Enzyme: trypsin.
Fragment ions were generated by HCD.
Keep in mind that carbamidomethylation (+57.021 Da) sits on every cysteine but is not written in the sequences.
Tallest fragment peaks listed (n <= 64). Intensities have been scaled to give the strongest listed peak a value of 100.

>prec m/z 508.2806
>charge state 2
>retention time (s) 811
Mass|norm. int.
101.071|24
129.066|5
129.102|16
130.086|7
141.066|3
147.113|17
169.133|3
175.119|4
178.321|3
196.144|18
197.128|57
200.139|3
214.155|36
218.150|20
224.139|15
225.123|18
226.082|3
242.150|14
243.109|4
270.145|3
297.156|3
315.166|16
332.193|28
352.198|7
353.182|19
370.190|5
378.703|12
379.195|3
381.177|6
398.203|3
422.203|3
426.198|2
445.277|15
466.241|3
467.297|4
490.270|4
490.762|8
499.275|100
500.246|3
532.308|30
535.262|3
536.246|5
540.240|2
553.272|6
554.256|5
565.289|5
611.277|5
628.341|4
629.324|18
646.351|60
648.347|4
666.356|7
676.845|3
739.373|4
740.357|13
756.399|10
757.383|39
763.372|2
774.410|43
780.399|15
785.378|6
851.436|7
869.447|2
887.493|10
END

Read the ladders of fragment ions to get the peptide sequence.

For precursor m/z 508.2806 and charge 2+: neutral mass 1014.547 Da.

y ions, from the C-terminus, starting at water plus a proton (19.018):
y1 147.113: +128.095 = K
y2 218.150: +71.037 = A
y3 332.193: +114.043 = N
y4 445.277: +113.084 = L/I
y5 532.308: +87.031 = S
y6 646.351: +114.043 = N
y7 774.410: +128.059 = Q
y8 887.493: +113.083 = L/I
What is left from the last y ion to MH+: 128.06 = Q

b-ion series, N-terminus onward, starting at 1.007 (a proton):
b2 242.150: +241.143 = maybe L/I + Q; order not shown
b? 869.447: +627.297 = unidentified residues
Last b -> MH+ - H2O (whole peptide): 128.10 = K

QLQNSLNAK is the matched peptide, and its calculated mass is 1014.546 Da. Telling L from I takes more than these masses.

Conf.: almost certain, 99%
Annotation: a1 (101.07), y1-H2O (129.10), y1-NH3 (130.09), y1 (147.11), y2-H2O (200.14), a2 (214.16), y2 (218.15), b2-H2O (224.14), b2-NH3 (225.12), b2 (242.15), QN internal (243.11), y3-NH3 (315.17), y3 (332.19), b3-H2O (352.20), b3-NH3 (353.18), y7-H2O++ (378.70), y7-NH3++ (379.20), y4 (445.28), b4-H2O (466.24), parent-H2O++ (499.28), y5 (532.31), b5-H2O (553.27), b5-NH3 (554.26), y6-H2O (628.34), y6-NH3 (629.32), y6 (646.35), b6-H2O (666.36), y7-H2O (756.40), y7-NH3 (757.38), y7 (774.41), b7-H2O (780.40), b8-H2O (851.44), b8 (869.45), y8 (887.49)